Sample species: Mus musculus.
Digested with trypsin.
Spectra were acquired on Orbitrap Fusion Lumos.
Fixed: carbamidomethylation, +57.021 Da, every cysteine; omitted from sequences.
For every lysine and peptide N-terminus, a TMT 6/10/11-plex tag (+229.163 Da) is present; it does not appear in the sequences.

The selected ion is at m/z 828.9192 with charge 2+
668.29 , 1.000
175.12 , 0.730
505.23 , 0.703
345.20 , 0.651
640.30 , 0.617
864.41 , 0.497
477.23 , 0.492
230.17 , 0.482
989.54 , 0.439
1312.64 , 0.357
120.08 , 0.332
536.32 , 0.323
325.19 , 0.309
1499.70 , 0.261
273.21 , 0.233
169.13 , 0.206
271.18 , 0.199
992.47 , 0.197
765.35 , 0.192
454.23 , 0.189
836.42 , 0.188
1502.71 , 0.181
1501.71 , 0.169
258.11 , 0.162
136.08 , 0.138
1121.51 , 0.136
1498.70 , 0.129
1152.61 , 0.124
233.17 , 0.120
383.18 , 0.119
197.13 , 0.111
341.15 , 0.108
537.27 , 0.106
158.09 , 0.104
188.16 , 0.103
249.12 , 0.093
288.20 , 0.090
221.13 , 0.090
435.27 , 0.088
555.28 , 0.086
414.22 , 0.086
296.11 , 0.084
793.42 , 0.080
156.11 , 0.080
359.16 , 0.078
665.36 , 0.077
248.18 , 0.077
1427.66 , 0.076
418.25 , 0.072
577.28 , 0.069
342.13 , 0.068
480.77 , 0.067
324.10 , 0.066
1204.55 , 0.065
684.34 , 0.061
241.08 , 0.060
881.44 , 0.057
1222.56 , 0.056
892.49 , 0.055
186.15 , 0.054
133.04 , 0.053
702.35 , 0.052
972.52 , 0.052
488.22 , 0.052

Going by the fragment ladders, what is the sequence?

Precursor m/z 828.9192 at 2+ works out to 1655.824 Da neutral mass.

Here is the y series, read from the C-terminus and starting from water plus a proton (19.018):
y1 175.12: +156.10 = R
y2 288.20: +113.08 = L/I
y3 435.27: +147.07 = F
y4 536.32: +101.05 = T
y5 665.36: +129.04 = E
y6 793.42: +128.06 = Q
y7 892.49: +99.07 = V
y8 989.54: +97.05 = P
y9 1152.61: +163.07 = Y
y10 1312.64: +160.03 = C(+57.02)
Difference between MH+ and the last y ion: 344.19 = D with the terminal +229.16

b ions read from the N-terminal end; the starting point is a proton (1.007):
b1 345.20: +344.19 = D with the terminal +229.16
b2 505.23: +160.03 = C(+57.02)
b3 668.29: +163.06 = Y
b4 765.35: +97.06 = P
b5 864.41: +99.06 = V
b6 992.47: +128.06 = Q
b7 1121.51: +129.04 = E
b8 1222.56: +101.05 = T
Last b ion to whole peptide (MH+, less water): 416.26 = a stretch that the mass alone does not identify

DCYPVQETFIR matches; calculated mass 1655.818 Da. The masses do not tell L from I, so that choice is not read from the ladders.

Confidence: very high, 99%
Fragment annotation: y1 = 175.12, y2 = 288.20, y3 = 435.27, y4 = 536.32, y5 = 665.36, y6 = 793.42, y7 = 892.49, y8 = 989.54, y9 = 1152.61, y10 = 1312.64, b1 = 345.20, b2 = 505.23, b3 = 668.29, b4 = 765.35, b5 = 864.41, b6 = 992.47, b7 = 1121.51, b8 = 1222.56, y1-17 = 158.09, y2-17 = 271.18, y3-17 = 418.25, y8-17 = 972.52, b8-18 = 1204.55, a2 = 477.23, a3 = 640.30, a5 = 836.42, int PV-28 = 169.13, int PV = 197.13, int TF-28 = 221.13, int TF = 249.12, int QE = 258.11, int CY-28 = 296.11, int CY = 324.10, int PVQ = 325.19, int QET-18 = 341.15, int QET = 359.16, int PVQE = 454.23, int PVQET = 555.28, int PVQETF = 702.35, imm F = 120.08, imm C(cam) = 133.04, imm Y = 136.08, whole tag = 230.17